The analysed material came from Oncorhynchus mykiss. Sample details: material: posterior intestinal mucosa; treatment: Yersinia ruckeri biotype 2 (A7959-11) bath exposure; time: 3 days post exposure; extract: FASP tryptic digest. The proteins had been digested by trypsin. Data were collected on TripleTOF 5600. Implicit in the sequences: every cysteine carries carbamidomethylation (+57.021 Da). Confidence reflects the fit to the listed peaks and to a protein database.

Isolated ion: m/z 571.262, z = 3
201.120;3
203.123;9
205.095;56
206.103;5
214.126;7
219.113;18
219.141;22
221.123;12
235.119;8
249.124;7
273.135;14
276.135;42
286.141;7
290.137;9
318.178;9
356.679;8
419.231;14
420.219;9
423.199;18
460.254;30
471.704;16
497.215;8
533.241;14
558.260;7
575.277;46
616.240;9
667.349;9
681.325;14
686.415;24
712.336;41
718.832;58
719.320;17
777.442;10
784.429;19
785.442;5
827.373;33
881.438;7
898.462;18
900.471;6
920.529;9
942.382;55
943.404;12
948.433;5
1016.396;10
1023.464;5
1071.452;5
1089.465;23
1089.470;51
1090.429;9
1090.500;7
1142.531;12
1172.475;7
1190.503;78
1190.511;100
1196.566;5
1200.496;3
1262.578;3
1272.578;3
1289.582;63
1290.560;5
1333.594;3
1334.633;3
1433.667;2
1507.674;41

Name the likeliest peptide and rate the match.
GFAFVTFDDHDAVDR [almost certain, 99%]

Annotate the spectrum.
y4 (460.254) | y5 (575.277) | y6 (712.336) | y6 2+ (356.679) | y7 (827.373) | y8 (942.382) | y8 2+ (471.704) | y9 (1089.465) | y10 (1190.511) | y11 (1289.582) | y12 2+ (718.832) | y13 (1507.674) | b2 (205.095) | b3 (276.135) | b4 (423.199) | y5-NH3 (558.260) | y9-H2O (1071.452) | y10-H2O (1172.475) | internal FA (219.113) | internal TF (249.124) | internal DAV (286.141) | internal AFVT (419.231)

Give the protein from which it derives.
RRM domain-containing protein (GSONMT00079987001, A0A060VWT8), residues 146 to 160; the same sequence is also encoded elsewhere (other genes: 5).

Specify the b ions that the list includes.
b2, b3 and b4.